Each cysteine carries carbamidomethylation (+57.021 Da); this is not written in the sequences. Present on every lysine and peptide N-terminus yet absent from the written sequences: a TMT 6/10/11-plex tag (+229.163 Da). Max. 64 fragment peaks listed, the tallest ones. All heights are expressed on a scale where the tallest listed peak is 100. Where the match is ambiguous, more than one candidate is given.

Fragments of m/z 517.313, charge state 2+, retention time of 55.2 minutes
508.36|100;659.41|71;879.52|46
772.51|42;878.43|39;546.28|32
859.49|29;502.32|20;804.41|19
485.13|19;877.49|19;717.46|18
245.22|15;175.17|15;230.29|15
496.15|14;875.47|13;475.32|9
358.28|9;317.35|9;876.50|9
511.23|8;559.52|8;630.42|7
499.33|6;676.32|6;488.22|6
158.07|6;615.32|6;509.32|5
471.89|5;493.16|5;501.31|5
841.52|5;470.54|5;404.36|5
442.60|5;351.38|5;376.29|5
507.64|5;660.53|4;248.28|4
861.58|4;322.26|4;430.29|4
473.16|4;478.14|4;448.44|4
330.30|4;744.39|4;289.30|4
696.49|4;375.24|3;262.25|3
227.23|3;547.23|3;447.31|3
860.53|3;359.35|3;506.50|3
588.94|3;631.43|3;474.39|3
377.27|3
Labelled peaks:
* 175.17 = y1
* 262.25 = y2
* 289.30 = a1
* 317.35 = b1
* 358.28 = y3-NH3
* 375.24 = y3
* 376.29 = a2
* 404.36 = b2
* 447.31 = a3
* 475.32 = b3
* 508.36 = precursor-H2O^2
* 546.28 = b4
* 547.23 = b4+i
* 630.42 = y6
* 659.41 = b5
* 660.53 = b5+i
* 717.46 = y7
* 772.51 = b6
* 841.52 = b7-H2O
* 859.49 = b7
* 860.53 = b7+i
Best hit: SSAALISR (0.99)
Modifications: only the fixed ones; Molecular formula: C41[13C]4H81N12[15N]O14; Calculated monoisotopic mass: 1032.6130 Da; Matched intensity: 50%; Cleavages seen: 7 of 7; Source protein: E3 ubiquitin-protein ligase listerin (PAPYR_2249, A0ABQ8UU07); Residues: 456-463; Protein's organism: Paratrimastix pyriformis; Observed mass: 1032.611 Da; Residues the ladder does not order: none

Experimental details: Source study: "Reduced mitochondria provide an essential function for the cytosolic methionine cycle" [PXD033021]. Organism(s): Paratrimastix pyriformis. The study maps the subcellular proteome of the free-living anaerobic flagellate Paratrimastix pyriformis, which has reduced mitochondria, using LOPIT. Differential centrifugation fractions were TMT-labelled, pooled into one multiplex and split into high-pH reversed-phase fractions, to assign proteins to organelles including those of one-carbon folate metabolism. Experimental condition: material: cells; tmt channels: differential centrifugation subcellular fractions (LOPIT). Enzyme: trypsin. Setup: Orbitrap Fusion, CID. Fragment tolerance: 0.5 m/z.